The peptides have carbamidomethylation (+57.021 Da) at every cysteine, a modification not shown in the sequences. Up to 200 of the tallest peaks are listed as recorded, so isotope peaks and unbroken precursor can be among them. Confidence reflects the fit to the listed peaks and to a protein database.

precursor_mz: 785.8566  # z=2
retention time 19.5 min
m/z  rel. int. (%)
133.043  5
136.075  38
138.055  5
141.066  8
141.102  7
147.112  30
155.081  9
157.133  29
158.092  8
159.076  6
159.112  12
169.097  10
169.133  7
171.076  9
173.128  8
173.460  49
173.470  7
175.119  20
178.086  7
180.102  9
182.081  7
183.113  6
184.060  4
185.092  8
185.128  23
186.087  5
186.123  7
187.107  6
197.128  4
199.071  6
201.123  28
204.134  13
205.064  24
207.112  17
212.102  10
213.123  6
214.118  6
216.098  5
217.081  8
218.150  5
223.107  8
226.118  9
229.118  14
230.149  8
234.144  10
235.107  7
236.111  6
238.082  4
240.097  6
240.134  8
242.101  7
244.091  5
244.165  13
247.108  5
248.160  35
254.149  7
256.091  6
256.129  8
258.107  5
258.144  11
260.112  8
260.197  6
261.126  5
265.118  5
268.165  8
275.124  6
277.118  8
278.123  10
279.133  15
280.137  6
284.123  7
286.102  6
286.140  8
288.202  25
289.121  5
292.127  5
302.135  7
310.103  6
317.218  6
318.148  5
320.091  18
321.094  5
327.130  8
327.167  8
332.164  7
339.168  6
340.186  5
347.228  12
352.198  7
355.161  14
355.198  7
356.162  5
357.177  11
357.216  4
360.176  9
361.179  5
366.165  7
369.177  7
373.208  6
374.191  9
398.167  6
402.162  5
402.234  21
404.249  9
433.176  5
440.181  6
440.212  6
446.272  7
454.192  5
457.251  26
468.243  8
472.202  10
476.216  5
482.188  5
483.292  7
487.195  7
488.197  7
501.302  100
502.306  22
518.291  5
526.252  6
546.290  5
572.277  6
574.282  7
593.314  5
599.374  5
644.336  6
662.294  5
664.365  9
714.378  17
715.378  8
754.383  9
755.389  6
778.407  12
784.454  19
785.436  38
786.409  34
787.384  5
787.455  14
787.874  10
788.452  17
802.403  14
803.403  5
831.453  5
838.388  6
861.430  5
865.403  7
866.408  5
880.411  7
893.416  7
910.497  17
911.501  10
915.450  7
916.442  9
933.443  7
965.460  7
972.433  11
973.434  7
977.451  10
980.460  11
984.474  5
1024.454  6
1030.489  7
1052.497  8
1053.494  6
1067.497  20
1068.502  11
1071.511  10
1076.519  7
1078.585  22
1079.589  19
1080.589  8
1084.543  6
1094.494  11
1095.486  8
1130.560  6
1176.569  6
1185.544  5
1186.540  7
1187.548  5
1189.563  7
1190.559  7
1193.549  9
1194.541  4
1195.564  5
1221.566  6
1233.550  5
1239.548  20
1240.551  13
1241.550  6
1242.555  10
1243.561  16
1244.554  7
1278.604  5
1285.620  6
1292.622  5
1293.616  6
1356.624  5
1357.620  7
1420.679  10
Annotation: y1 at 147.112, y2 at 248.160, y3 at 347.228, y4 at 404.249, y5 at 501.302, y6 at 664.365, y7 at 778.407, y9 at 980.460, y10 at 1067.497, y12 at 1239.548, b2 at 185.128, b3 at 332.164, y2-H2O at 230.149, y5-H2O at 483.292, b3-CH4SO at 268.165, b5-CH4SO at 440.212, a2 at 157.133, internal GVT-H2O at 240.134, internal PGV at 254.149, internal GVT at 258.144, internal LM[Oxidation]G at 318.148, internal M[Oxidation]GD at 320.091, internal PGVT at 355.198, internal LM[Oxidation]GD at 433.176, Imm-Y at 136.075, internal M[Oxidation]GD isotope at 321.094, y5 isotope at 502.306, y10 isotope at 1068.502, y12 isotope at 1240.551, y12 2nd isotope at 1241.550
Potential peptides: {"ALM[Oxidation]GDSSDNYPGVTK": "confident, 99%"}
Elemental formula: C65H103N17O26S; Calculated monoisotopic mass: 1569.6981 Da

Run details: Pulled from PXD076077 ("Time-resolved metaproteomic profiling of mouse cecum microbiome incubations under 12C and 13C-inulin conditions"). The digest was prepared with trypsin. Setup: Orbitrap Fusion, HCD.